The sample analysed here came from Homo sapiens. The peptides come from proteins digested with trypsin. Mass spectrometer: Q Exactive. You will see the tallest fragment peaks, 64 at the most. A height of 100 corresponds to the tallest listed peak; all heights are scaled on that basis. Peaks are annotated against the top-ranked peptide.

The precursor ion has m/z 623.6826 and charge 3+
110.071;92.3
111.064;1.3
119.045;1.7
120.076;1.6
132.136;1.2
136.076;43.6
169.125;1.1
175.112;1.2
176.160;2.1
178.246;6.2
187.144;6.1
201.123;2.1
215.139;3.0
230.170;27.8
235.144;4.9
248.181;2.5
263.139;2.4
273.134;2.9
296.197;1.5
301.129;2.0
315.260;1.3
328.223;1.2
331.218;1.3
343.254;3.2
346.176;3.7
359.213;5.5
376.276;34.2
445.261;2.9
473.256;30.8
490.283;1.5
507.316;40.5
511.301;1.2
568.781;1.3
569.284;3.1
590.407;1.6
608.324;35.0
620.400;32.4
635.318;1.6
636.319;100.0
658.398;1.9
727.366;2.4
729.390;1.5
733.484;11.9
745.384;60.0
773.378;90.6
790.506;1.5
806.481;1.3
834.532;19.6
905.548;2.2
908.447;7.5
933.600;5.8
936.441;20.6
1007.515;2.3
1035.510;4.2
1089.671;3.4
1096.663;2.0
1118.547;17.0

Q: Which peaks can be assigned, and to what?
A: 110.07 immonium H, 136.08 immonium Y, 187.14 int. TI-CO, 201.12 int. VT, 215.14 int. TI, 230.17 tag ion, 235.14 int. YV-CO, 263.14 int. YV, 273.13 int. YH-CO, 301.13 int. YH, 328.22 int. TIL, 331.22 a1, 359.21 b1, 376.28 y1, 445.26 a2, 473.26 b2, 507.32 y2, 568.78 b7²⁺, 608.32 a3, 620.40 y3, 636.32 b3, 733.48 y4, 745.38 a4, 773.38 b4, 834.53 y5, 908.45 a5, 933.60 y6, 936.44 b5, 1007.52 a6, 1035.51 b6, 1096.66 y7, 1118.55 b7-H2O

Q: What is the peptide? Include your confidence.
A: [+229.1629]-ENYHYVTILMK[+229.1629] [very strong]

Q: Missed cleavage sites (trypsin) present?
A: No.